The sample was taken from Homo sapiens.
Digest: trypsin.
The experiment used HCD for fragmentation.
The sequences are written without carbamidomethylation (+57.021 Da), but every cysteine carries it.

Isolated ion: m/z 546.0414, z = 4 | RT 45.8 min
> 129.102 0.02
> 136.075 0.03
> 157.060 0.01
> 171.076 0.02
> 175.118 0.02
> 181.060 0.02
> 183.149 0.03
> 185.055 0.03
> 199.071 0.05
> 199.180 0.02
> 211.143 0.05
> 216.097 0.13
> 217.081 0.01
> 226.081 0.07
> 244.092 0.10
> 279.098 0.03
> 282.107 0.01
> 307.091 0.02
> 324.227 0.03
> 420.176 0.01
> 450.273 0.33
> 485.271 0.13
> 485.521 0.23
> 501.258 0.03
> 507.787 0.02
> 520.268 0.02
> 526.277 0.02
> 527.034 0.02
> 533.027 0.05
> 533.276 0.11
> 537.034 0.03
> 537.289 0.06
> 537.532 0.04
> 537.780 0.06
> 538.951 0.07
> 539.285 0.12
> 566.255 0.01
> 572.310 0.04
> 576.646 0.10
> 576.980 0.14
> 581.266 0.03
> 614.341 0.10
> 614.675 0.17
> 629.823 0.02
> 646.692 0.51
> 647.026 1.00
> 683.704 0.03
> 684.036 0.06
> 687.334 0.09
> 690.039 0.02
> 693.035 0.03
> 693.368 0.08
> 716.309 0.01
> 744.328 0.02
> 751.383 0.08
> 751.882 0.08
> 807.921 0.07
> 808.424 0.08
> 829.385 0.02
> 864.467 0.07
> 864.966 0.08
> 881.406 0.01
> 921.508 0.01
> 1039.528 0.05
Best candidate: NEPLIIKDDEDVRENIIR
Estimated confidence: 99%
Modifications: none
Chemical formula: C93H157N27O33
Bonds covered: 11 of 17
From protein: Cadherin-8 (CDH8, P55286)
Taxon: Homo sapiens
Precursor neutral mass: 2180.136 Da
Residues the ladder does not order: N1-E2, V12-I17
Peak identities: 175.118 [y1]; 450.273 [y7++]; 507.787 [y8++]; 572.310 [y9++]; 629.823 [y10++]; 687.334 [y11++]; 751.383 [y12++]; 501.258 [y12+++]; 807.921 [y13++]; 538.951 [y13+++]; 864.467 [y14++]; 576.646 [y14+++]; 614.341 [y15+++]; 646.692 [y16+++]; 485.271 [y16++++]; 244.092 [b2]; 226.081 [b2-H2O]; 216.097 [a2]; 324.227 [internal-PLI]; 485.521 [y16++++ isotope]; 539.285 [y13+++ isotope]; 576.980 [y14+++ isotope]; 614.675 [y15+++ isotope]; 647.026 [y16+++ isotope]; 751.882 [y12++ isotope]; 808.424 [y13++ isotope]; 864.966 [y14++ isotope]